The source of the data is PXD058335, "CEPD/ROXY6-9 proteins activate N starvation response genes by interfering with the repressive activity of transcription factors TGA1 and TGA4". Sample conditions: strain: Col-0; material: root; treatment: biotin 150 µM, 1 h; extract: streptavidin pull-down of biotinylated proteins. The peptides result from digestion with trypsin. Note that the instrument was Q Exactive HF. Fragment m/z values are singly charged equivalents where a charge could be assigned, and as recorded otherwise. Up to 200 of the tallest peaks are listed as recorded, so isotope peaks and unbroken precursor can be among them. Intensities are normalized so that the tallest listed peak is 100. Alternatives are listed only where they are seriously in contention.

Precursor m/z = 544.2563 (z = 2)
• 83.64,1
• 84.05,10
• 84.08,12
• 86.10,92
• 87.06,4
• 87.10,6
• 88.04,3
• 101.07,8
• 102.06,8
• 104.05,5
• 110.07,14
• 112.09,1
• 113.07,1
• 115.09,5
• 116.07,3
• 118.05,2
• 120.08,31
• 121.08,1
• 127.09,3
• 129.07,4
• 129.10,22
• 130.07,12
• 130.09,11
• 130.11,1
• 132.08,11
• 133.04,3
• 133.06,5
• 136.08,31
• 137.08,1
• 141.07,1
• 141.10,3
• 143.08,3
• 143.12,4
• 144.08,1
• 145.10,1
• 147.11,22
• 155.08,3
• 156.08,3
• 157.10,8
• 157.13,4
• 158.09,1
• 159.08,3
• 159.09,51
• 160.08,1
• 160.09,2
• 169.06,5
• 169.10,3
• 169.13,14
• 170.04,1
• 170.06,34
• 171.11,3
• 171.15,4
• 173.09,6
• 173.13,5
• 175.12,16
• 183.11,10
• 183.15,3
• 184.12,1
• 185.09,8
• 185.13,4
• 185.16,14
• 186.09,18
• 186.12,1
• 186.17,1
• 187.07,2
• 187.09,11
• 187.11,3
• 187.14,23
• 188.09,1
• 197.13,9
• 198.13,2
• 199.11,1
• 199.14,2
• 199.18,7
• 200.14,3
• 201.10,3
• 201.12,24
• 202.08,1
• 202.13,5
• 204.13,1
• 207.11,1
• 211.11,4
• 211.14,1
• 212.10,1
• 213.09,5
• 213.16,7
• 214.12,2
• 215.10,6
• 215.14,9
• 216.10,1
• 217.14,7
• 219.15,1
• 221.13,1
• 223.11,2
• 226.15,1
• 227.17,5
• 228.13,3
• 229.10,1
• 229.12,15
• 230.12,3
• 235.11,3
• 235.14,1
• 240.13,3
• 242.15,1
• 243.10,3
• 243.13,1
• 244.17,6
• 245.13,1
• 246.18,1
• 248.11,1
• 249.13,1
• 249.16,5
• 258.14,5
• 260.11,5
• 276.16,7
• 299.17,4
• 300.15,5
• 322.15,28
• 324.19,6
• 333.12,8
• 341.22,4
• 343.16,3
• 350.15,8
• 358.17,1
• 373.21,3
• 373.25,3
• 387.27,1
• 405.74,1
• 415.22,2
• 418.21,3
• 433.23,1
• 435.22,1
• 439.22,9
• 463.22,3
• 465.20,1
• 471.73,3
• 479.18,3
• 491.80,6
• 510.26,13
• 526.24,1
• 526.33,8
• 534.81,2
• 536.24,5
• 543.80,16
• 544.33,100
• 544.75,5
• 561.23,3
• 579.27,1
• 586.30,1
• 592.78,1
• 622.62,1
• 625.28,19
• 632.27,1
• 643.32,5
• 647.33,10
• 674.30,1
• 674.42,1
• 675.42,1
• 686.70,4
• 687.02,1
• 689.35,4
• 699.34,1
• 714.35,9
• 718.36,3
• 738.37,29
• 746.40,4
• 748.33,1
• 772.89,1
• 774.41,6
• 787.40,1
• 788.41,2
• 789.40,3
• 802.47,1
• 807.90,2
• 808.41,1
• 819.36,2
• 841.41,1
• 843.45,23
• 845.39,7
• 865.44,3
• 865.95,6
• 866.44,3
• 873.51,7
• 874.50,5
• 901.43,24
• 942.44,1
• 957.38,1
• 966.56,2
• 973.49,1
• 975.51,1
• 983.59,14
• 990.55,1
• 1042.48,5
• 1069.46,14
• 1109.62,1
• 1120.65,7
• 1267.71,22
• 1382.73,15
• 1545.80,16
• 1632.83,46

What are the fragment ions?
147.11: y1 +K | 276.16: y2 +E | 439.22: y3 +Y | 510.26: y4 +A | 625.28: y5 +D | 738.37: y6 +I | 901.43: y7 +Y | 350.15: b2 +WY | 129.10: y1-18 | 130.09: y1-17 | 258.14: y2-18 | 322.15: a2 | 463.22: YIDA internal | 479.18: DAYE internal | 84.05: imm(E-18) | 84.08: imm(K-17) | 86.10: imm(L/I) | 88.04: imm(D) | 102.06: imm(E) | 136.08: imm(Y) | 159.09: imm(W) | 87.10: imm(L/I) M+1 | 130.11: y1-18 M+1 | 137.08: imm(Y) M+1 | 160.09: imm(W) M+1

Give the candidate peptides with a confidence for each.
#1 WYIDAYEK | 0.99

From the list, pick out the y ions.
y1, y2, y3, y4, y5, y6 and y7.

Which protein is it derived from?
1,8-cineole synthase 1, chloroplastic (TPS27, P0DI76), residues 251 to 258 (other genes whose proteins hold it: 9).